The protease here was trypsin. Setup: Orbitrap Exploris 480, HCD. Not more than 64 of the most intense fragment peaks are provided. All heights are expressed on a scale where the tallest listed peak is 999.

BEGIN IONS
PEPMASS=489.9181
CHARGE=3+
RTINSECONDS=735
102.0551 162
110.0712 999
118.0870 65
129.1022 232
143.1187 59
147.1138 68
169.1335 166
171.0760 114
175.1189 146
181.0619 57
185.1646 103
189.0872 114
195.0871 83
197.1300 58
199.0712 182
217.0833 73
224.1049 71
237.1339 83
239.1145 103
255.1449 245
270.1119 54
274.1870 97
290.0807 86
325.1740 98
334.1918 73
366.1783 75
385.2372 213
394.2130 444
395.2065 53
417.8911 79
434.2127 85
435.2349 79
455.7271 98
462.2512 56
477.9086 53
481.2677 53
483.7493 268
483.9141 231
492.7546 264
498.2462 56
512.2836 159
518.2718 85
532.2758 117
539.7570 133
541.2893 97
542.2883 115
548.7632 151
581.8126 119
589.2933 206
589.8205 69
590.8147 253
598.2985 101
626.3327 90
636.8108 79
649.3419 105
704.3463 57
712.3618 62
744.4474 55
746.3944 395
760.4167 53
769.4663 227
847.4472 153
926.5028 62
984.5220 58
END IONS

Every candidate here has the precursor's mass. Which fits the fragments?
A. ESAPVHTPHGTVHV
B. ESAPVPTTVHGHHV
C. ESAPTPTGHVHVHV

A. b and y ions matched: 12 for A, 7 for B and 6 for C.

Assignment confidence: almost certain
Assignments: 118.0870 is y1 +V, 255.1449 is y2 +H, 512.2836 is y5 +GTV, 649.3419 is y6 +H, 325.1740 is y6²⁺, 746.3944 is y7 +P, 847.4472 is y8 +T, 492.7546 is y9²⁺ +H, 542.2883 is y10²⁺ +V, 590.8147 is y11²⁺ +P, 394.2130 is y11³⁺, 626.3327 is y12²⁺ +A, 417.8911 is y12³⁺, 217.0833 is b2 +ES, 237.1339 is y2-H2O, 483.7493 is y9-H2O²⁺, 581.8126 is y11-H2O²⁺, 199.0712 is b2-H2O, 270.1119 is b3-H2O, 548.7632 is b11-H2O²⁺, 598.2985 is b12-H2O²⁺, 102.0551 is a1, 189.0872 is a2, 483.9141 is precursor-H2O³⁺, 169.1335 is internal PV-CO, 195.0871 is internal HG, 197.1300 is internal PV, 239.1145 is internal HT, 395.2065 is internal HGTV, 435.2349 is internal PVHT, 110.0712 is imm H